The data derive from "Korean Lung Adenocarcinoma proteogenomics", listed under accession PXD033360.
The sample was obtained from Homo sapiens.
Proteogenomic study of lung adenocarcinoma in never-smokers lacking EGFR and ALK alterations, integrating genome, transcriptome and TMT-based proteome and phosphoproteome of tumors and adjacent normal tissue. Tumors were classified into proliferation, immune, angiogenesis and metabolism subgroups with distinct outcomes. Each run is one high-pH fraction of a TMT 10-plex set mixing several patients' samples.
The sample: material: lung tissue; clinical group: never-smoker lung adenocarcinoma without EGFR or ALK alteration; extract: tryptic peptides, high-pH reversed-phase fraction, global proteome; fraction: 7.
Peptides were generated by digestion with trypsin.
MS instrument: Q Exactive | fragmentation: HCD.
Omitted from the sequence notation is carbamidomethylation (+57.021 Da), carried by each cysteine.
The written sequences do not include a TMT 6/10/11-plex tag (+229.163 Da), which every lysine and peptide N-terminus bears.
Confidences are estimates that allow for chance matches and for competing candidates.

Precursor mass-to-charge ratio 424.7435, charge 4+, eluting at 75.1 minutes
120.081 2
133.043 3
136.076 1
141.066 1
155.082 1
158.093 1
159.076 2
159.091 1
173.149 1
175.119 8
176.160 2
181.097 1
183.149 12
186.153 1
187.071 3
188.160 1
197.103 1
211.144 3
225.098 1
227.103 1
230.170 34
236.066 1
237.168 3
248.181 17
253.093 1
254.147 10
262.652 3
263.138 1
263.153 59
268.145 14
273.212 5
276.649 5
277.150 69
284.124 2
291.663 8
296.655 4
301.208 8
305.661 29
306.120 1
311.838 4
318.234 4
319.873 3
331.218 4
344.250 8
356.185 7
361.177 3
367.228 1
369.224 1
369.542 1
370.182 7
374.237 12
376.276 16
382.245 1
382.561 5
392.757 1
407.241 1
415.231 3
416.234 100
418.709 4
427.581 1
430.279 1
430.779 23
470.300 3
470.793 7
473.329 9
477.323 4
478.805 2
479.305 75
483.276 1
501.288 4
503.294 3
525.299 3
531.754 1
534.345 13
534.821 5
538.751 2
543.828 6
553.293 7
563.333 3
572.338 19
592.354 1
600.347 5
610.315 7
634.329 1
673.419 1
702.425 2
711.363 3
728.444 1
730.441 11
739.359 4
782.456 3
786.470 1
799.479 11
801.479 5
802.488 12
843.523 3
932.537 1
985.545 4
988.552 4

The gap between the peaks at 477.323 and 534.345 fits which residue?
Spacing 57.022 -> glycine (G), residue mass 57.021.

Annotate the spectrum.
376.276 y1+ +K
477.323 y2+ +T
534.345 y3+ +G
374.237 y5++ +GR
430.779 y6++ +I
479.305 y7++ +P
319.873 y7+++
543.828 y8++ +E
572.338 y9++ +G
427.581 y10+++ +H
301.208 b1+ +A
416.234 b2+ +D
553.293 b3+ +H
277.150 b3++
610.315 b4+ +G
305.661 b4++
739.359 b5+ +E
370.182 b5++
418.709 b6++ +P
673.419 y4-NH3+
730.441 y5-NH3+
843.523 y6-NH3+
470.300 y7-H2O++
470.793 y7-NH3++
534.821 y8-H2O++
563.333 y9-H2O++
268.145 b3-H2O++
296.655 b4-H2O++
361.177 b5-H2O++
273.212 a1+
525.299 a3+
711.363 a5+
141.066 GT-H2O internal
159.076 GT internal
183.149 PI-CO internal
187.071 GE internal
211.144 PI internal
225.098 DH-CO internal
227.103 EP internal
253.093 DH internal
284.124 GEP internal
230.170 whole tag

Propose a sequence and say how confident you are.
{"ADHGEPIGRGTK": "confident, 99%"}